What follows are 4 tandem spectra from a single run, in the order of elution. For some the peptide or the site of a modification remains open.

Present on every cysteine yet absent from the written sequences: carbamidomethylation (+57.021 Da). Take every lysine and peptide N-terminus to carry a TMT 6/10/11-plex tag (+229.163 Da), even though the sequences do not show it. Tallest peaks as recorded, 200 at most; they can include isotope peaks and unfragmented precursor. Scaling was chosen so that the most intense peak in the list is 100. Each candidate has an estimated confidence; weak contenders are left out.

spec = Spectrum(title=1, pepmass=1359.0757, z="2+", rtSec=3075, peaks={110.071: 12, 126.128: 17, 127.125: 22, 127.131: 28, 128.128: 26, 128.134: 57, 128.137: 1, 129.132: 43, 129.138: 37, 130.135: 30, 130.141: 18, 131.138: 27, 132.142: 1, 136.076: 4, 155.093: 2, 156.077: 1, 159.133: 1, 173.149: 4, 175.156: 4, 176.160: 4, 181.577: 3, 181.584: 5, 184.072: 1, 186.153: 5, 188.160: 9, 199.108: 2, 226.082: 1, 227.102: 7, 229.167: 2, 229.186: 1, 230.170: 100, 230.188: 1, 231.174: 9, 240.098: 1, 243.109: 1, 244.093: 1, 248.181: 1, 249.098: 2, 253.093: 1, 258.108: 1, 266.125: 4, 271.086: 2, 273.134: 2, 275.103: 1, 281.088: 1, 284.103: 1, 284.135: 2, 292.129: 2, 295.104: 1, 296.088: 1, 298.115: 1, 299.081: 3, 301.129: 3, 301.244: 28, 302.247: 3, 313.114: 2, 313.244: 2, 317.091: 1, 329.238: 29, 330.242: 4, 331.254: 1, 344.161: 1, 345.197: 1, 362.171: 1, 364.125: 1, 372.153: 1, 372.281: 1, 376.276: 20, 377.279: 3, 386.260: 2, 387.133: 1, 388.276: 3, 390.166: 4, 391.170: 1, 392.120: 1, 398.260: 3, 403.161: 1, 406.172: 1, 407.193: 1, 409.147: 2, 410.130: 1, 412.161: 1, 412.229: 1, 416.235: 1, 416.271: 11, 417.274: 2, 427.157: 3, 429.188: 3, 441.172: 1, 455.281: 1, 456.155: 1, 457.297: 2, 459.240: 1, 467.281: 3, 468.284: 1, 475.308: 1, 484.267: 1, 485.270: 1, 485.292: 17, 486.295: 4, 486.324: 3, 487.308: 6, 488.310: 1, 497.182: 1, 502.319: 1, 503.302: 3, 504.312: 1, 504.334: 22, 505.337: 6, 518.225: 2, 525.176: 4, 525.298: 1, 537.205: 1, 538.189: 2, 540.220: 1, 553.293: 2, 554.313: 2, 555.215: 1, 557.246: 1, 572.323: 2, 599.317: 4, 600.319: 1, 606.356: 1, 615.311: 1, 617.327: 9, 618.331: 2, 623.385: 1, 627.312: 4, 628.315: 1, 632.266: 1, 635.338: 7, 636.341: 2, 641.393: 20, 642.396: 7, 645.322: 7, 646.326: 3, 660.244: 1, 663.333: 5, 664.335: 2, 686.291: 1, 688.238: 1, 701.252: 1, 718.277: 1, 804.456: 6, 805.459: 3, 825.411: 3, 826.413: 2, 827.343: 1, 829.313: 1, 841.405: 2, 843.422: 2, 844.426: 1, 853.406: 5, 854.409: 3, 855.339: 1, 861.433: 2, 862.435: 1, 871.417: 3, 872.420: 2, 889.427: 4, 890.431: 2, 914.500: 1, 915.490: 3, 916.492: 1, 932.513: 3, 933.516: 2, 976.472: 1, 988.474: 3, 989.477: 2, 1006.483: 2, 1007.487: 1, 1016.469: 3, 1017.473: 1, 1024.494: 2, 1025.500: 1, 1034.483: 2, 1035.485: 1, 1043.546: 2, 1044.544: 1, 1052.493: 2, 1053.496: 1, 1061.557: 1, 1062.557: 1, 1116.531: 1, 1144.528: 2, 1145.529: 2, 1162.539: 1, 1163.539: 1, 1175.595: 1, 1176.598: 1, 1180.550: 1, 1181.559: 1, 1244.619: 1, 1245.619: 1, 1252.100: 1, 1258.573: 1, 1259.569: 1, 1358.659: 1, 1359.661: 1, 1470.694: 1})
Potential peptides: {"VSSCPEY[Phospho]QNS[Phospho]NEQYHQK isolated at M+1": "70%", "VSSCPEY[Phospho]QN[Deamidated]S[Phospho]NEQYHQK": "10%", "VSSCPEY[Phospho]Q[Deamidated]NS[Phospho]NEQYHQK": "5%", "VSS[Phospho]CPEYQNS[Phospho]NEQYHQK isolated at M+1": "5%"}
Protein match: Uncharacterized protein (PF3D7_0822900, Q8IB63) | Position in protein: 968-984 | Organism: Plasmodium falciparum | Precursor neutral mass: 2716.137 Da (M+1 peak)
Explained peaks, assuming the first: y1 376.276; y2 504.334; y3 641.393; y4 804.456; y5 932.513; y6 1061.557; y7 1175.595; b1 329.238; b2 416.271; b3 503.302; b4 663.333; b6 889.427; y2-H2O 486.324; y2-NH3 487.308; y3-H2O 623.385; y5-NH3 915.490; y6-H2O 1043.546; y8-H3PO4 1244.619; b2-H2O 398.260; b3-H2O 485.292; b4-H2O 645.322; b6-H2O 871.417; a1 301.244; a2 388.276; a3 475.308; a4 635.338; a6 861.433; int. PE-CO 199.108; int. NE-H2O 226.082; int. PE 227.102; int. EQ-H2O 240.098; int. QN 243.109; int. NE 244.093; int. EQ 258.108; int. HQ 266.125; int. YH-CO 273.134; int. QY 292.129; int. YH 301.129; int. NEQ 372.153; int. CPE 387.133; int. QYH 429.188; int. QYHQ 557.246; immonium H 110.071; immonium Y 136.076; cleaved tag 230.170; tag reporter 126.128; tag reporter 127.125; tag reporter 127.131; tag reporter 128.128; tag reporter 128.134; tag reporter 128.137; tag reporter 129.132; tag reporter 129.138; tag reporter 130.135; tag reporter 130.141; tag reporter 131.138; tag reporter M+1 132.142; cleaved tag M+1 231.174; a1 M+1 302.247; b1 M+1 330.242; y1 M+1 377.279; b2 M+1 417.274; b3-H2O M+1 486.295; y2-NH3 M+1 488.310; y2 M+1 505.337; a4 M+1 636.341; y3 M+1 642.396; b4-H2O M+1 646.326; b4 M+1 664.335; y4 M+1 805.459; a6 M+1 862.435; b6-H2O M+1 872.420; b6 M+1 890.431; y5-NH3 M+1 916.492; y5 M+1 933.516; y6-H2O M+1 1044.544; y6 M+1 1062.557; y7 M+1 1176.598; y8-H3PO4 M+1 1245.619

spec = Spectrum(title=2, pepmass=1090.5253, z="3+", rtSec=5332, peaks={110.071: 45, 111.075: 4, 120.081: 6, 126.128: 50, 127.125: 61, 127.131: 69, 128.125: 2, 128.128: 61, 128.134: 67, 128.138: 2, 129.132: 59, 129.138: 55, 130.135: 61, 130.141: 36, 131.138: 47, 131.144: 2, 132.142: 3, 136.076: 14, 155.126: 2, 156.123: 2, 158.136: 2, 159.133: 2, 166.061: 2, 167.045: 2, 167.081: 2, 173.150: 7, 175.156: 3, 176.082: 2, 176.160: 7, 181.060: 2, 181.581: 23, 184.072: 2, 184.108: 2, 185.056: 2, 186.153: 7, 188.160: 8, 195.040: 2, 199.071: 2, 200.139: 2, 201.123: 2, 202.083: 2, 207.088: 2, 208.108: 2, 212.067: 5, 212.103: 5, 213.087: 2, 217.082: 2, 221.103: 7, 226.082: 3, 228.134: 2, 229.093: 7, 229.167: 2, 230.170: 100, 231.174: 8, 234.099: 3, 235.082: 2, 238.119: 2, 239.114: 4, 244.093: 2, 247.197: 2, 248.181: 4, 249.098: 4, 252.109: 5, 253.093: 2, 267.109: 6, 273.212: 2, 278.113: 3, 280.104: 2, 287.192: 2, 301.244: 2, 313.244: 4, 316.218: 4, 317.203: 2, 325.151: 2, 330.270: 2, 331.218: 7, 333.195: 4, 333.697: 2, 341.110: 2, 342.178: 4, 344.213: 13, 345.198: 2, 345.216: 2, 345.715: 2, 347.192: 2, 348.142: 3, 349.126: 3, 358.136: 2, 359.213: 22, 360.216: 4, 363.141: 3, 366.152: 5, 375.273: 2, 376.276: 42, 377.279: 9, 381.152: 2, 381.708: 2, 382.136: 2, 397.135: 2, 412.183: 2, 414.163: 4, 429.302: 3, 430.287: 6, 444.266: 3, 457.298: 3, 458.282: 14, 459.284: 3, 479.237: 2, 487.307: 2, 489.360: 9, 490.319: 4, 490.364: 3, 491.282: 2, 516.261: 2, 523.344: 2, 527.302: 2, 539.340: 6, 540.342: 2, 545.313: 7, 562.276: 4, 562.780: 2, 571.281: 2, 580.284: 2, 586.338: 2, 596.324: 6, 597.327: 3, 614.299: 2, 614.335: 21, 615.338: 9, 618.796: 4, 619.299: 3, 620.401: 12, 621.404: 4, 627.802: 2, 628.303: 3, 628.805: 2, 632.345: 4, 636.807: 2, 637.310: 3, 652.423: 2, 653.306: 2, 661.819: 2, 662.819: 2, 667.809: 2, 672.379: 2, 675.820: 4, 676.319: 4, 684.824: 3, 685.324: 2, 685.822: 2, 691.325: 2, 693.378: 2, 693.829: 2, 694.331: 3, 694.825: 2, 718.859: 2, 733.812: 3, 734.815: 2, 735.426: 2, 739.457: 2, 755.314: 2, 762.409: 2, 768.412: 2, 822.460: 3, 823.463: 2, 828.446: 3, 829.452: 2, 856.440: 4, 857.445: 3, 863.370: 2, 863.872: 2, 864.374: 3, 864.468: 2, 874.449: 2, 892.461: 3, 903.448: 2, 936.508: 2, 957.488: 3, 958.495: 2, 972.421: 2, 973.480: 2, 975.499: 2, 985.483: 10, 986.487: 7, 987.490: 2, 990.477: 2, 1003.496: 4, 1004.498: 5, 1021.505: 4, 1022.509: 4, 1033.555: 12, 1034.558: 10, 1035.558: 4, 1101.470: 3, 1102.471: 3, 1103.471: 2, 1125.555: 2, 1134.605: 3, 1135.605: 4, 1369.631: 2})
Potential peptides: {"EVSSPYEHNNIVENNVT[Phospho]PNSDMLK isolated at M+1": "95%"}
Theoretical neutral mass: 3267.5525 Da | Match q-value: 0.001 | Protein match: Putative tRNA (cytidine(32)/guanosine(34)-2'-O)-methyltransferase (PF3D7_0908600, Q8I365) | Position in protein: 380-403 | Organism: Plasmodium falciparum | Precursor neutral mass: 3268.554 Da (M+1 peak)
Explained peaks: y1 376.276; y2 489.360; y3 620.401; y4 735.426; y5 822.460; y6 936.508; y7 1033.555; b1 359.213; b2 458.282; b3 545.313; b4 632.345; b6 892.461; b7 1021.505; b9²⁺ 636.807; b10²⁺ 693.829; y15-NH3²⁺ 990.477; b3-H2O 527.302; b4-H2O 614.335; b6-H2O 874.449; b7-H2O 1003.496; b9-H2O²⁺ 627.802; b10-NH3 1369.631; b10-H2O²⁺ 684.824; a1 331.218; a2 430.287; a6 864.468; int. NNI 342.178; int. ENN 358.136; int. EHN-H2O 363.141; int. HNN 366.152; int. EHN 381.152; int. PNSD 414.163; int. HNNI 479.237; int. PYEHNN 755.314; immonium H 110.071; immonium Y 136.076; cleaved tag 230.170; tag reporter 126.128; tag reporter 127.125; tag reporter 127.131; tag reporter 128.125; tag reporter 128.128; tag reporter 128.134; tag reporter 128.138; tag reporter 129.132; tag reporter 129.138; tag reporter 130.135; tag reporter 130.141; tag reporter 131.138; tag reporter 131.144; immonium H M+1 111.075; tag reporter M+1 132.142; cleaved tag M+1 231.174; b1 M+1 360.216; y1 M+1 377.279; b2 M+1 459.284; y2 M+1 490.364; b4-H2O M+1 615.338; y3 M+1 621.404; b9-H2O²⁺ M+1 628.303; b9-H2O²⁺ M+2 628.805; b9²⁺ M+1 637.310; b10-H2O²⁺ M+1 685.324; b10-H2O²⁺ M+2 685.822; b10²⁺ M+1 694.331; y5 M+1 823.463; b7-H2O M+1 1004.498; b7 M+1 1022.509; y7 M+1 1034.558; y7 M+2 1035.558

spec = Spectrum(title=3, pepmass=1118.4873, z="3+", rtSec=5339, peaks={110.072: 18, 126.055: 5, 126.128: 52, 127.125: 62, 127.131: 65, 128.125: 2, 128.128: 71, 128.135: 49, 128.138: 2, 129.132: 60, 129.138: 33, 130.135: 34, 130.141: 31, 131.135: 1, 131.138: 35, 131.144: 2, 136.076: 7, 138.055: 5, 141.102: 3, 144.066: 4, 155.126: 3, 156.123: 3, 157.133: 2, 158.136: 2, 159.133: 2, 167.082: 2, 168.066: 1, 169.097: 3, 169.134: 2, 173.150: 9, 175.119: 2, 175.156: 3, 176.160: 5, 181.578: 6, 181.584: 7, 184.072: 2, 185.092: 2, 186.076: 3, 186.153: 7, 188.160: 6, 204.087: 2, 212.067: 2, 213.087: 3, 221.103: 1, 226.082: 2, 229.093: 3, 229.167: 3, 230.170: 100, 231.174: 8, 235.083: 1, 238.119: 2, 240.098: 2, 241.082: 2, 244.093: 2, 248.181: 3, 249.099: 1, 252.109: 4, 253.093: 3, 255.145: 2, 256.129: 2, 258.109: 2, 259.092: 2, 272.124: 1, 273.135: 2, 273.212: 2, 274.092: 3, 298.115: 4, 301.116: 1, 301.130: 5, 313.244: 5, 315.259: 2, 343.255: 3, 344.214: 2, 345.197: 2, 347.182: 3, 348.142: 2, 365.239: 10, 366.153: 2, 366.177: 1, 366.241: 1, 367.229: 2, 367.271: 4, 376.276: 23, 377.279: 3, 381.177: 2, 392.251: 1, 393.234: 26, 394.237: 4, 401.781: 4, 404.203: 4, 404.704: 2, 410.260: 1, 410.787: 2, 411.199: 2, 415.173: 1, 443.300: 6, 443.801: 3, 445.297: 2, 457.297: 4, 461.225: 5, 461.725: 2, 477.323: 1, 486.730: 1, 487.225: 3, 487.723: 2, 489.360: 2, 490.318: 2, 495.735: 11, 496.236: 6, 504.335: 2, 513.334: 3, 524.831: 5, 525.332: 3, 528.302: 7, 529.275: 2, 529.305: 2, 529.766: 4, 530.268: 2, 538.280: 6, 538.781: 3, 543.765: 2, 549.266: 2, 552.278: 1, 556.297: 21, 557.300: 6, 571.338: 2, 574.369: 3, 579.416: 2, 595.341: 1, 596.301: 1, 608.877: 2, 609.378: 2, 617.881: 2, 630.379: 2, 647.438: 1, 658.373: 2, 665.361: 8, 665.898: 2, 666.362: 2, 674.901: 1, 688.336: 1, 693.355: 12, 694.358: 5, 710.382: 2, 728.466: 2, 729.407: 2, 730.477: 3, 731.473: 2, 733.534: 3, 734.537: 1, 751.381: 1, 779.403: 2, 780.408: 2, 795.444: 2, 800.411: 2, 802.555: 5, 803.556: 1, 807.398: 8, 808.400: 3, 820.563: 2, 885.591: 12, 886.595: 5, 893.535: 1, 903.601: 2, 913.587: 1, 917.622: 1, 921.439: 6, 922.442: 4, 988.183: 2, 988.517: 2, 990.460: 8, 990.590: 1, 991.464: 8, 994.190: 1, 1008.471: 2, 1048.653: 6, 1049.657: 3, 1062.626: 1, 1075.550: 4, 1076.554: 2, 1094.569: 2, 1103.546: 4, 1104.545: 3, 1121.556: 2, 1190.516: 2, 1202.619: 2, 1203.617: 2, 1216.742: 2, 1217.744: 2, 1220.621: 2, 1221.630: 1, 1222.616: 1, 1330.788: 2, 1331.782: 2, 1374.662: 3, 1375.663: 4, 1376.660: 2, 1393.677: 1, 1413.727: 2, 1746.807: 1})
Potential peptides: {"YYHNNS[Phospho]IVGDQENS[Phospho]VY[Phospho]TS[Phospho]KK": "50%", "YYHNNSIVGDQENS[Phospho]VY[Phospho]T[Phospho]S[Phospho]KK": "25%", "YYHNNS[Phospho]IVGDQENS[Phospho]VYT[Phospho]S[Phospho]KK": "10%"}
Too few site-determining ions to place the modification firmly.
Protein match: Uncharacterized protein (PF3D7_1227700, Q8I5E1) | Position in protein: 652-671 | Organism: Plasmodium falciparum | Precursor neutral mass: 3352.440 Da
Explained peaks, assuming the first: y1 376.276; y2 733.534; y2²⁺ 367.271; b1 393.234; b2 556.297; b3 693.355; b3²⁺ 347.182; b4 807.398; b4²⁺ 404.203; b5 921.439; b5²⁺ 461.225; y3-H3PO4 802.555; y3-H3PO4²⁺ 401.781; y4-H3PO4 903.601; b6-H3PO4 990.460; b6-H3PO4²⁺ 495.735; b7-H3PO4 1103.546; b7-H3PO4²⁺ 552.278; b8-H3PO4 1202.619; b10-H3PO4 1374.662; a1 365.239; a2 528.302; a3 665.361; a4 779.403; int. VGD 272.124; int. GDQ 301.116; int. HNN 366.153; int. YHN 415.173; immonium H 110.072; immonium Y 136.076; cleaved tag 230.170; tag reporter 126.128; tag reporter 127.125; tag reporter 127.131; tag reporter 128.125; tag reporter 128.128; tag reporter 128.135; tag reporter 128.138; tag reporter 129.132; tag reporter 129.138; tag reporter 130.135; tag reporter 130.141; tag reporter 131.135; tag reporter 131.138; tag reporter 131.144; cleaved tag M+1 231.174; a1 M+1 366.241; y1 M+1 377.279; b1 M+1 394.237; b4²⁺ M+1 404.704; b5²⁺ M+1 461.725; b6-H3PO4²⁺ M+1 496.236; a2 M+1 529.305; b2 M+1 557.300; a3 M+1 666.362; b3 M+1 694.358; y2 M+1 734.537; a4 M+1 780.408; y3-H3PO4 M+1 803.556; b4 M+1 808.400; b5 M+1 922.442; b6-H3PO4 M+1 991.464; b7-H3PO4 M+1 1104.545; b8-H3PO4 M+1 1203.617; b10-H3PO4 M+1 1375.663; b10-H3PO4 M+2 1376.660

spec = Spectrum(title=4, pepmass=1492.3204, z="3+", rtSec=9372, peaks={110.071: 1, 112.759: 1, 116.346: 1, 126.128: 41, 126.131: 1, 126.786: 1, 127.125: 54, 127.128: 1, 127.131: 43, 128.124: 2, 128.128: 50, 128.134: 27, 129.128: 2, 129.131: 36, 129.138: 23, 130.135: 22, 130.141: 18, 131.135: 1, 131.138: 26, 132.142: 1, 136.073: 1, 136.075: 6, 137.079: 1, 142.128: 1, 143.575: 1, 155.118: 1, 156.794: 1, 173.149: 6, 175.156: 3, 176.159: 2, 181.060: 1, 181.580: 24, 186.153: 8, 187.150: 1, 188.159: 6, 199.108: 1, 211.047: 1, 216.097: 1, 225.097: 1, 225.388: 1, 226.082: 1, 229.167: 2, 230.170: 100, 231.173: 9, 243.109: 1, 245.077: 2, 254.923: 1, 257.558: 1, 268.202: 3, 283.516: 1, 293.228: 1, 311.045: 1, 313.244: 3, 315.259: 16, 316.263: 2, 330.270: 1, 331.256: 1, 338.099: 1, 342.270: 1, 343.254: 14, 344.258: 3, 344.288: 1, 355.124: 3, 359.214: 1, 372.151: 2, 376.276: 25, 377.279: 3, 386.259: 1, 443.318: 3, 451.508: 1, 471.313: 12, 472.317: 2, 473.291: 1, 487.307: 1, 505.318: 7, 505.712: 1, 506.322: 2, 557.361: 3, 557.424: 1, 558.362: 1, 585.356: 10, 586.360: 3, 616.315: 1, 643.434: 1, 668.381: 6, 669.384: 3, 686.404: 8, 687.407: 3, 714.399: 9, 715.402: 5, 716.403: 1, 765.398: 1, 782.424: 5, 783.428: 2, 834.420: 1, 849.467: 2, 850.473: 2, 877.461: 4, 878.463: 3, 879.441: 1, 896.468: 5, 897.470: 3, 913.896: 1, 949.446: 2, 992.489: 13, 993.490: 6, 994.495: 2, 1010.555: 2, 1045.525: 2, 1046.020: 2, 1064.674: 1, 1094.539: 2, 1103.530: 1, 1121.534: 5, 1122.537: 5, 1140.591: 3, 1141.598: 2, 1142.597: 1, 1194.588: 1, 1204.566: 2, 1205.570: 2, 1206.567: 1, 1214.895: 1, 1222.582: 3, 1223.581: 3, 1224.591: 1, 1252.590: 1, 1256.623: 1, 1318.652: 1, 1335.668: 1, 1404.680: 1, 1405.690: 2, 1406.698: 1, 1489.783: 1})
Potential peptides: {"IQNEYDETLS[Phospho]IYS[Phospho]IDDKYS[Phospho]EDDMLNNYEK": "25%", "IQNEYDETLS[Phospho]IY[Phospho]SIDDKYS[Phospho]EDDMLNNYEK": "15%", "IQNEYDETLS[Phospho]IYSIDDKY[Phospho]S[Phospho]EDDMLNNYEK": "15%", "IQNEYDETLS[Phospho]IYS[Phospho]IDDKY[Phospho]SEDDMLNNYEK": "10%"}
Too few site-determining ions to place the modification firmly.
Precursor neutral mass: 4473.939 Da
Explained peaks, assuming the first: y1 376.276; y2 505.318; y3 668.381; y4 782.424; y5 896.468; y7 1140.591; b1 343.254; b2 471.313; b3 585.356; b4 714.399; b5 877.461; b6 992.489; b7 1121.534; b8 1222.582; b9 1335.668; y2-H2O 487.307; y4-NH3 765.398; y5-NH3 879.441; b7-H2O 1103.530; b8-H2O 1204.566; b10-H3PO4 1404.680; a1 315.259; a2 443.318; a3 557.361; a4 686.404; a5 849.467; a8 1194.588; int. QN 243.109; int. DE 245.077; int. QNE 372.151; int. DK 473.291; immonium Y 136.075; cleaved tag 230.170; tag reporter 126.128; tag reporter 126.131; tag reporter 127.125; tag reporter 127.128; tag reporter 127.131; tag reporter 128.124; tag reporter 128.128; tag reporter 128.134; tag reporter 129.128; tag reporter 129.131; tag reporter 129.138; tag reporter 130.135; tag reporter 130.141; tag reporter 131.135; tag reporter 131.138; tag reporter M+1 132.142; immonium Y M+1 137.079; cleaved tag M+1 231.173; a1 M+1 316.263; b1 M+1 344.258; y1 M+1 377.279; b2 M+1 472.317; y2 M+1 506.322; a3 M+1 558.362; b3 M+1 586.360; y3 M+1 669.384; a4 M+1 687.407; b4 M+1 715.402; b4 M+2 716.403; y4 M+1 783.428; b5 M+1 878.463; y5 M+1 897.470; b6 M+1 993.490; b6 M+2 994.495; b7 M+1 1122.537; y7 M+1 1141.598; y7 M+2 1142.597; b8-H2O M+1 1205.570; b8-H2O M+2 1206.567; b8 M+1 1223.581; b8 M+2 1224.591; b10-H3PO4 M+1 1405.690; b10-H3PO4 M+2 1406.698

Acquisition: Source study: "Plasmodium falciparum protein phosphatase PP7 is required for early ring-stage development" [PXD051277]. Derived from Plasmodium falciparum 3D7. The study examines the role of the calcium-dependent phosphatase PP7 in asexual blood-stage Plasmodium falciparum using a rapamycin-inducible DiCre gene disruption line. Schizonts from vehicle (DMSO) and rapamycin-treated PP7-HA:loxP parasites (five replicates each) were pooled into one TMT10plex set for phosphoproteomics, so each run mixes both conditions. Experimental condition: strain: 3D7 DiCre PP7-HA:loxP; material: schizonts (saponin-lysed parasite pellet); medium: RPMI 1640 with Albumax II in human erythrocytes; extract: SMOAC phosphopeptide enrichment, basic reversed-phase fractionation; tmt channels: vehicle (DMSO) vs rapamycin-induced PP7 disruption, 5 each; fraction: fraction 4. The proteins were cleaved with trypsin. Fragmentation by HCD; spectra measured on Orbitrap Eclipse.